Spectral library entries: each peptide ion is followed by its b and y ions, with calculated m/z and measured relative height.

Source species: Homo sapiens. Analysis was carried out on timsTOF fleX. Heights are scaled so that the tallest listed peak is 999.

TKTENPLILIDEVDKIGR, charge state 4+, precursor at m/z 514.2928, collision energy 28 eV
> 466.25 622 (y8++)
> 897.50 639 (b8+)
> 931.48 999 (y8+)
> 1044.57 393 (y9+)
> 1157.65 557 (y10+)

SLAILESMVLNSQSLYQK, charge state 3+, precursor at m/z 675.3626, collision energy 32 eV
> 845.44 361 (b8+)
> 912.48 999 (y16++)
> 944.51 144 (b9+)
> 967.48 674 (y8+)
> 969.02 698 (y17++)
> 1080.57 530 (y9+)

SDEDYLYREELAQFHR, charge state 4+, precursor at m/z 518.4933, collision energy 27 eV
> 587.30 870 (y4+)
> 870.43 999 (y13++)
> 880.39 462 (b14++)
> 900.47 389 (y7+)
> 1029.51 684 (y8+)

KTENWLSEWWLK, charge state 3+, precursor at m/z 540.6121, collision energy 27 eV
> 574.30 851 (y8++)
> 746.37 999 (y11++)
> 848.43 481 (y6+)
> 961.51 851 (y7+)
> 988.47 999 (b8+)

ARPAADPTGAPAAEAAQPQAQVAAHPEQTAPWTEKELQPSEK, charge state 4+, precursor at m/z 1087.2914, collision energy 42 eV
> 582.30 39 (b6+)
> 773.88 15 (b17++)
> 908.46 18 (b10+)
> 921.96 57 (b20++)
> 1087.56 999 (y9+)
> 1106.56 17 (b24++)
> 1147.59 80 (b13+)

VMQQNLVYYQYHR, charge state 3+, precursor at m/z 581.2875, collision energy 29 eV
> 766.36 999 (y5+)
> 813.43 89 (b7+)
> 929.43 428 (y6+)
> 1028.49 803 (y7+)
> 1141.58 250 (y8+)

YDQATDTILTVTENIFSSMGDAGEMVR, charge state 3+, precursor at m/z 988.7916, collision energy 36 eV
> 821.86 405 (y15++)
> 834.38 759 (y8+)
> 872.39 354 (y16++)
> 908.40 430 (b8+)
> 921.92 443 (y17++)
> 965.42 316 (y9+)
> 972.45 607 (y18++)
> 1021.48 392 (b9+)
> 1028.99 999 (y19++)
> 1052.45 392 (y10+)
> 1122.53 266 (b10+)
> 1139.48 809 (y11+)

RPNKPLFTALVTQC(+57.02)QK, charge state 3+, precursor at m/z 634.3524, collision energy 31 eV
> 563.26 999 (y4+)
> 876.46 139 (y7+)
> 947.50 652 (y8+)
> 954.55 166 (b8+)
> 1048.55 597 (y9+)

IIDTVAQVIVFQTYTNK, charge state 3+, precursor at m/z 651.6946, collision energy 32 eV
> 626.31 719 (y5+)
> 754.37 200 (y6+)
> 840.48 839 (b8+)
> 901.44 460 (y7+)
> 953.57 999 (b9+)
> 1000.51 519 (y8+)
> 1052.64 519 (b10+)

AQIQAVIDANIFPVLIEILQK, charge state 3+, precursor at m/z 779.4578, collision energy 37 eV
> 910.50 436 (b9+)
> 955.62 535 (y8+)
> 1012.59 746 (y18++)
> 1024.54 605 (b10+)
> 1052.67 703 (y9+)
> 1137.63 999 (b11+)
> 1199.74 900 (y10+)

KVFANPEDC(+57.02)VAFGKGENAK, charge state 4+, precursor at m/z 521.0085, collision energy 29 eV
> 616.29 799 (b11++)
> 850.44 999 (y8+)
> 875.42 182 (b16++)
> 921.48 763 (y9+)
> 927.43 381 (y17++)
> 1020.55 454 (y10+)